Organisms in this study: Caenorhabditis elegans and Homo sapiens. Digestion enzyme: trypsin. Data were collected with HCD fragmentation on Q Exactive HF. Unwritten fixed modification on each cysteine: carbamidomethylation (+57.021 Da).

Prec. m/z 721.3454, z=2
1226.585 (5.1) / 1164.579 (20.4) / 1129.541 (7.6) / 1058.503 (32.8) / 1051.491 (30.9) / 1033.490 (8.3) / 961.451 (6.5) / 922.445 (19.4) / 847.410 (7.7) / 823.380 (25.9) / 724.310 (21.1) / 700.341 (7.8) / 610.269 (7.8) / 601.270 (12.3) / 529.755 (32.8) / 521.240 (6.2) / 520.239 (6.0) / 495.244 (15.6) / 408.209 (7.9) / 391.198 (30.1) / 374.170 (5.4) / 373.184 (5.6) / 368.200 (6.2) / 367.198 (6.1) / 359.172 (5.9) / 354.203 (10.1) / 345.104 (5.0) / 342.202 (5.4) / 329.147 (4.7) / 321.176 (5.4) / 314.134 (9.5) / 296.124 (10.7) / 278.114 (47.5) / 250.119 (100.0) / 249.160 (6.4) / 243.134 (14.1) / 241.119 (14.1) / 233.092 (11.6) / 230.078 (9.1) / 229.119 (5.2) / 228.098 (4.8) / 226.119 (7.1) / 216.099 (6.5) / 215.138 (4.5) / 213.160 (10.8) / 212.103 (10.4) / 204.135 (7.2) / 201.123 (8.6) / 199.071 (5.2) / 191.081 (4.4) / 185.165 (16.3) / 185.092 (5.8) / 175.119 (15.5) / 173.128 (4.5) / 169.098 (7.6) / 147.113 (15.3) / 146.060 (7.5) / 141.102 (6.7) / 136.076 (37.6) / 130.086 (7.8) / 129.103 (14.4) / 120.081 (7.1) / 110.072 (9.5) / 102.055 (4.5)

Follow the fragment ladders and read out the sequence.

Precursor m/z = 721.3454, charge = 2+, neutral mass = 1440.676 Da.

y series from the C-terminal end, starting value H2O + H+ (19.018):
y1 147.113: +128.095 = K
y3 321.176: +174.063 = maybe S + S
y4 408.209: +87.033 = S
y5 495.244: +87.035 = S
y6 610.269: +115.025 = D
y7 724.310: +114.041 = N
y8 823.380: +99.070 = V
y9 922.445: +99.065 = V
y10 1051.491: +129.046 = E
y11 1164.579: +113.088 = L/I
From the last y ion up to MH+: 277.10 = perhaps N + Y (order unknown)

Reading the b ions from the N-terminus, with a proton (1.007) as the start:
b2 278.114: +277.107 = perhaps N + Y (order unknown)
b3 391.198: +113.084 = L/I
b4 520.239: +129.041 = E

That gives <277.107>LEVVNDSS<174.063>K; these steps do not settle the rest. Any L could be I.

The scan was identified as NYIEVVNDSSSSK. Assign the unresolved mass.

277.107: NY, 277.106 by calculation
174.063: SS, 174.064 by calculation
Peptide mass: 1440.673 Da (calculated).

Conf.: 0.99
Identified fragments:
102.055 → E immonium
129.103 → y1-18
130.086 → y1-17
136.076 → Y immonium
147.113 → y1
201.123 → int EV-28
215.138 → int IE-28
229.119 → int EV
230.078 → int ND
243.134 → int IE
250.119 → a2
278.114 → b2
321.176 → y3
329.147 → int VND
342.202 → int IEV
373.184 → b3-18
374.170 → b3-17
391.198 → b3
408.209 → y4
495.244 → y5
520.239 → b4
610.269 → y6
724.310 → y7
823.380 → y8
922.445 → y9
1051.491 → y10
1164.579 → y11